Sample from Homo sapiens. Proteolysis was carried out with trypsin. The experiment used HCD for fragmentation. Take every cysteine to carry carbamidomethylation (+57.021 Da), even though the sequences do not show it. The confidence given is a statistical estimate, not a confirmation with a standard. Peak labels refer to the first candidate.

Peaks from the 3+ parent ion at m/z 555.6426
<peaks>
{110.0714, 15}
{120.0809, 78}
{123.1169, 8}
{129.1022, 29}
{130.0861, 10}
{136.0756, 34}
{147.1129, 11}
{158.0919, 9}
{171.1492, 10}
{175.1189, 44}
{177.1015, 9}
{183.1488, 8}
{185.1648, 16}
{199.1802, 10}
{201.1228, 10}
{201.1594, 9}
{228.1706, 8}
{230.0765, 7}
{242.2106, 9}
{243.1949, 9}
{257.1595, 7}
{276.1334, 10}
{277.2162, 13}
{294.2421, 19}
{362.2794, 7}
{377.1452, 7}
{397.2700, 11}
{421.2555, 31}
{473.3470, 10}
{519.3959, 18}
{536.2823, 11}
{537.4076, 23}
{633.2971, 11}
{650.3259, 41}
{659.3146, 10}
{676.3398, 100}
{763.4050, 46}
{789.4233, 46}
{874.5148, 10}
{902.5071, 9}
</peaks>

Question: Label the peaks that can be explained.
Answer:
m/z 175.1189: y1 +R
m/z 421.2555: y3 +FV
m/z 536.2823: y4 +D
m/z 650.3259: y5 +N
m/z 763.4050: y6 +L
m/z 676.3398: b5
m/z 789.4233: b6 +L
m/z 902.5071: b7 +I
m/z 158.0919: y1-NH3
m/z 257.1595: y2-NH3
m/z 633.2971: y5-NH3
m/z 659.3146: b5-NH3
m/z 874.5148: a7
m/z 230.0765: int(ND)
m/z 377.1452: int(NDF)
m/z 120.0809: immonium F
m/z 136.0756: immonium Y

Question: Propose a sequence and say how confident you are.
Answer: QRYLDLILNDFVR, 99%

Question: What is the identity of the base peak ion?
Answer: m/z 676.3398 = b5; the first 5 residues (QRYLD), charge 1+.